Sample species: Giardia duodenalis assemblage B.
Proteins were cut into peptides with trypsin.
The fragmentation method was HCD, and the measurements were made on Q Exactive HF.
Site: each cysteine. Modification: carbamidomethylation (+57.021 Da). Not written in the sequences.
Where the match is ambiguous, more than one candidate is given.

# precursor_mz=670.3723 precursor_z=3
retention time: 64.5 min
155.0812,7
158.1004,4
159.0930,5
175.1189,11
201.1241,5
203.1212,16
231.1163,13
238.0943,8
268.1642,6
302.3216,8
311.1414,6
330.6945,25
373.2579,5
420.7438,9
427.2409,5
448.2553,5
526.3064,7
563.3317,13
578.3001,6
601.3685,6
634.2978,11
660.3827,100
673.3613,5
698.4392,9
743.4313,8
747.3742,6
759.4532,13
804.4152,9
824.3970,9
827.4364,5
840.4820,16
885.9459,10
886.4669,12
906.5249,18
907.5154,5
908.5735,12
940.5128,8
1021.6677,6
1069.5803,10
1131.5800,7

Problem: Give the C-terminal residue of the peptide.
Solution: R = arginine.

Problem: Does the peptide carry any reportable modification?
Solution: No, there is none to report.

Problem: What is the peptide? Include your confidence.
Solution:
1. MVITVEPGLYFVPGFLAR 99%

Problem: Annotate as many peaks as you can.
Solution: 660.3827: y6, 330.6945: y6(2+), 906.5249: y8, 203.1212: a2, 231.1163: b2, 563.3317: y5, 759.4532: y7, 175.1189: y1, 1069.5803: y9, 940.5128: b9, 526.3064: b5-H2O, 155.0812: internal PG, 578.3001: internal PGLYF, 268.1642: internal PGL, 311.1414: internal YF, 201.1241: internal TV, 427.2409: b4-H2O, 827.4364: b8, 673.3613: b6

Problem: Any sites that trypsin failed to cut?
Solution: No.

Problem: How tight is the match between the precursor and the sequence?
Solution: From the calculated m/z, 670.3691, an error of +4.7 ppm follows.

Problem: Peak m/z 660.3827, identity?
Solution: The peak at m/z 660.3827 is y6: the last 6 residues (PGFLAR), charge 1+.

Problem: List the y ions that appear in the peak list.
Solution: y1, y5, y6, y7, y8 and y9.